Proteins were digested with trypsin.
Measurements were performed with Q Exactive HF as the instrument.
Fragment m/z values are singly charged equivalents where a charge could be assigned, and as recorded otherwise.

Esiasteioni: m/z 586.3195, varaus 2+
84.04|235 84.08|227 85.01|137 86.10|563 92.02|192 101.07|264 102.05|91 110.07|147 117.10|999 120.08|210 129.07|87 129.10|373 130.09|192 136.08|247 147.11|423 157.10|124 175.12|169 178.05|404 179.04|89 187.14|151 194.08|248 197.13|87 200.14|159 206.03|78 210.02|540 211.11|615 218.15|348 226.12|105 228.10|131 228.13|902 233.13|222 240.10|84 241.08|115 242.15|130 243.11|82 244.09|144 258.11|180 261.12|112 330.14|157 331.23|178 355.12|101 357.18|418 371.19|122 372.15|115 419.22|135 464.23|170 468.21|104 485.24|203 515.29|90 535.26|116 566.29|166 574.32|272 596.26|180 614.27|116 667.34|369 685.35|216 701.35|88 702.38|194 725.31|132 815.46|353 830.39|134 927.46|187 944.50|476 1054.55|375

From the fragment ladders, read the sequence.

Converting the precursor at m/z 586.3195 (2+) to neutral mass gives 1170.624 Da.

The y ions, taken from the C-terminus, build up from water plus a proton (19.018):
y1 147.11: +128.09 = K
y2 218.15: +71.04 = A
y3 331.23: +113.08 = L/I
y5 574.32: +243.09 = possibly D + Q, or E + N, or G + W
y6 702.38: +128.06 = Q
y7 815.46: +113.08 = L/I
y8 944.50: +129.04 = E
Gap between the last y ion and the whole peptide (MH+): 227.13 = possibly A + R, or L/I + N, or Q + V

b series (read from the N-terminus; start 1.007, a proton):
b2 228.13: +227.12 = possibly A + R, or L/I + N, or Q + V
b3 357.18: +129.05 = E

Putting the steps together: [227.12]ELQ[243.09]LAK. This is not a full sequence. Each L may be isoleucine.

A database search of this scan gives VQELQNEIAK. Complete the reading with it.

227.12 Da is VQ, whose residues add up to 227.127.
243.09 Da is NE, whose residues add up to 243.086.
Whole peptide: calculated 1170.624 Da, measured 1170.624.

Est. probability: 99%
Fragment assignments: 147.11 is y1; 218.15 is y2; 331.23 is y3; 574.32 is y5; 702.38 is y6; 815.46 is y7; 944.50 is y8; 228.13 is b2; 357.18 is b3; 129.10 is y1-H2O; 130.09 is y1-NH3; 685.35 is y6-NH3; 1054.55 is y9-H2O; 211.11 is b2-NH3; 200.14 is a2; 371.19 is int. QEL; 372.15 is int. QNE; 485.24 is int. ELQN; 84.04 is imm E-H2O; 84.08 is imm K-NH3; 86.10 is imm L/I; 101.07 is imm Q; 102.05 is imm E